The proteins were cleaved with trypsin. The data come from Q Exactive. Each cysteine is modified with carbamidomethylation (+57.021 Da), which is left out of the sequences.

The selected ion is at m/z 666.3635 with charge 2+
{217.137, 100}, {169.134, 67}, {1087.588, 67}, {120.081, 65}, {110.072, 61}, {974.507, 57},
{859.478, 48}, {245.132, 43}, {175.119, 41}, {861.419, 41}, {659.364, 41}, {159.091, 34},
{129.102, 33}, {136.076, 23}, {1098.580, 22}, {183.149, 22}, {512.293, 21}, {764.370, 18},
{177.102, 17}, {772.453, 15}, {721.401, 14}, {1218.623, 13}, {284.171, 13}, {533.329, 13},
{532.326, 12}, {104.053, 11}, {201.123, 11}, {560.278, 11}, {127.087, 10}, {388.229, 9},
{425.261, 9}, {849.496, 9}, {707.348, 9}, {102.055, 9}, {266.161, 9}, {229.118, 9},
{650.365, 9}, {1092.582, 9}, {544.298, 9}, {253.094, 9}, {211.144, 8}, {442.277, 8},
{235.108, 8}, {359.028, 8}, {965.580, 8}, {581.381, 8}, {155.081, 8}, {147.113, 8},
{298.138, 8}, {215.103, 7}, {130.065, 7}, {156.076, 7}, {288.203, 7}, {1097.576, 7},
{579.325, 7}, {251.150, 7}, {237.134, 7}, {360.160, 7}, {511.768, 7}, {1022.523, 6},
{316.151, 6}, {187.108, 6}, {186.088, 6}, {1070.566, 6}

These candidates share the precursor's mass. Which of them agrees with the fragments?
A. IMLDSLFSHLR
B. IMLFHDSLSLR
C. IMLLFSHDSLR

A
How many b and y ions does each candidate match? 13 for A, 7 for B and 8 for C.

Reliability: 99%
Peak annotations: y1 at 175.119, y2 at 288.203, y3 at 425.261, y4 at 512.293, y5 at 659.364, y6 at 772.453, y7 at 859.478, y8 at 974.507, y9 at 1087.588, y9^2+ at 544.298, y10 at 1218.623, b2 at 245.132, b5 at 560.278, y9-17 at 1070.566, a2 at 217.137, internal-SL at 201.123, internal-LD at 229.118, internal-FS at 235.108, internal-HL at 251.150, internal-LDS-18 at 298.138, internal-LDS at 316.151, internal-MLD at 360.160, Imm-M at 104.053, Imm-H at 110.072, Imm-F at 120.081
Probably co-isolated: VDEEGQFM[+15.9949]WPGFGDNVR (3+, m/z 666.96): b2 at 215.103, y3 at 388.229, y6 at 707.348, y7 at 764.370, y8 at 861.419